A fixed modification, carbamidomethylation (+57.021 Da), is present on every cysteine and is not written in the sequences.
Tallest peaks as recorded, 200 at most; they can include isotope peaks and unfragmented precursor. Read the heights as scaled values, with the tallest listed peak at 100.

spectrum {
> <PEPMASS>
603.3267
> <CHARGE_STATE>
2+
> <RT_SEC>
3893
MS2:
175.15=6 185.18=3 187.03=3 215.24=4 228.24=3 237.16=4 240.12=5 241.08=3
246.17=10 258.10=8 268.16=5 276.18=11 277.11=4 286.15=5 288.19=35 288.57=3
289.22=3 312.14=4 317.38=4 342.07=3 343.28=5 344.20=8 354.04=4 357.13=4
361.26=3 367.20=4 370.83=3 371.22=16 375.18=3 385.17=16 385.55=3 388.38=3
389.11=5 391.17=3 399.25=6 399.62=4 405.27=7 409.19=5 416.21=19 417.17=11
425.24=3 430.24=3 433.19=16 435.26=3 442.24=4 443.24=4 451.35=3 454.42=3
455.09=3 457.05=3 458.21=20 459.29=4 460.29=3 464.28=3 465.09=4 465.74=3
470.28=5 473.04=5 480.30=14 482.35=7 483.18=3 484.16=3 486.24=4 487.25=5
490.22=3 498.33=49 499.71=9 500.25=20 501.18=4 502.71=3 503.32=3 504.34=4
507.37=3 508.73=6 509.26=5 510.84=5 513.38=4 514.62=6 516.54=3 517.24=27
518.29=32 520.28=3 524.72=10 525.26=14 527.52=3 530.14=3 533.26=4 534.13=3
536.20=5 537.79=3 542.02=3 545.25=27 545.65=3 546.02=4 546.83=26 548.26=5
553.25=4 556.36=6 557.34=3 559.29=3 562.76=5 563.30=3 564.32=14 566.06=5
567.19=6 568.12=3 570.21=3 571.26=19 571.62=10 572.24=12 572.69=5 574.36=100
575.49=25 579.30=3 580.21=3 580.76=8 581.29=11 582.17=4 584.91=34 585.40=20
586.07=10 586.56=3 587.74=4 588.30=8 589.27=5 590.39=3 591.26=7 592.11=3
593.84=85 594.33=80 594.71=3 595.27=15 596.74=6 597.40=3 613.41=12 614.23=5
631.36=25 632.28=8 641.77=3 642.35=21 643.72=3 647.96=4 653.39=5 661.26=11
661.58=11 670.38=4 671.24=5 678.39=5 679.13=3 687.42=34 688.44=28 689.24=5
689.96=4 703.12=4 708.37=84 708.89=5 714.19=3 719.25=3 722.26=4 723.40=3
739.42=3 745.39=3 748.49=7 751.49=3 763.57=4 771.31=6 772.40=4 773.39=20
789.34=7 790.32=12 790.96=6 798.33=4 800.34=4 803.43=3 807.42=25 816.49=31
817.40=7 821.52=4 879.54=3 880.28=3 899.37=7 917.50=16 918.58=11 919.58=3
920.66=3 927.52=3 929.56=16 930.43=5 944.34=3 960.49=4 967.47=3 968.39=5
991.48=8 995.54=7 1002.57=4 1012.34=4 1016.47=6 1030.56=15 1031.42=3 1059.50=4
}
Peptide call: ITALVYSPDAR
How sure: 99%
Competing matches: nothing close
Formula: C54H88N14O17 | Calculated monoisotopic mass: 1204.6452 Da | Precursor error: -5.3 ppm | Bond coverage: 10 of 10 | Protein: Cilia- and flagella-associated protein 43 (AB1Y20_017796, A0AB34JPR3) | Organism: Prymnesium parvum | Order not shown by the fragments: none
Peak annotations:
175.15	y1
246.17	y2
361.26	y3
458.21	y4
545.25	y5
708.37	y6
807.42	y7
991.48	y9
546.83	y10++
286.15	b3
399.25	b4
498.33	b5
661.26	b6
748.49	b7
960.49	b9
790.32	y7-NH3
268.16	b3-H2O
480.30	b5-H2O
258.10	a3
371.22	a4
593.84	precursor-H2O++
459.29	y4 M+1

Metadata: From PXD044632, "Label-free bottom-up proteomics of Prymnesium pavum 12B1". The sample comes from Prymnesium parvum. Sample conditions: strain: 12B1; material: lyophilized cell pellet; extract: tryptic peptides (urea/SDS lysate). The protease here was trypsin. Instrument: Orbitrap Fusion; fragmentation: CID. Expect fragment mass errors of up to 0.5 m/z.